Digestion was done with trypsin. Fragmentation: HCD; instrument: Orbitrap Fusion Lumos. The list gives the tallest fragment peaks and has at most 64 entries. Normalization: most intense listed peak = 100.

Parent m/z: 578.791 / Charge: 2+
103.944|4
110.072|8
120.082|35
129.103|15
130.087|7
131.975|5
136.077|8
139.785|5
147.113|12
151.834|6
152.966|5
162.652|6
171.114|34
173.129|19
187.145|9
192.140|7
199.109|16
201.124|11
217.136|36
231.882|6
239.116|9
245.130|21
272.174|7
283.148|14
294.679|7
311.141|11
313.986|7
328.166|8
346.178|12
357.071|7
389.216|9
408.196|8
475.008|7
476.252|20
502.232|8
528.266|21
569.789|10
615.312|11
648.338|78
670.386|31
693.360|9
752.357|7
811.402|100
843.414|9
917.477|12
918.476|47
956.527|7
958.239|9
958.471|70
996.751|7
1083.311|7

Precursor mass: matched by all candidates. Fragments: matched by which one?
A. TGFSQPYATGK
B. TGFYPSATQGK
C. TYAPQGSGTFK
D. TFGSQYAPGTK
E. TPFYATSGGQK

The peptide is TPFYATSGGQK (E). Counting the matched b and y ions gives 2 for A, 2 for B, 2 for C, 2 for D and 9 for E.

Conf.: 99%
Peaks accounted for: 147.113 -> y1; 389.216 -> y4; 476.252 -> y5; 648.338 -> y7; 811.402 -> y8; 958.471 -> y9; 528.266 -> y10²⁺; 199.109 -> b2; 346.178 -> b3; 129.103 -> y1-H2O; 130.087 -> y1-NH3; 328.166 -> b3-H2O; 171.114 -> a2; 569.789 -> parent-H2O²⁺; 217.136 -> int(PF-CO); 245.130 -> int(PF); 283.148 -> int(FY-CO); 311.141 -> int(FY); 408.196 -> int(PFY); 120.082 -> Imm-F; 136.077 -> Imm-Y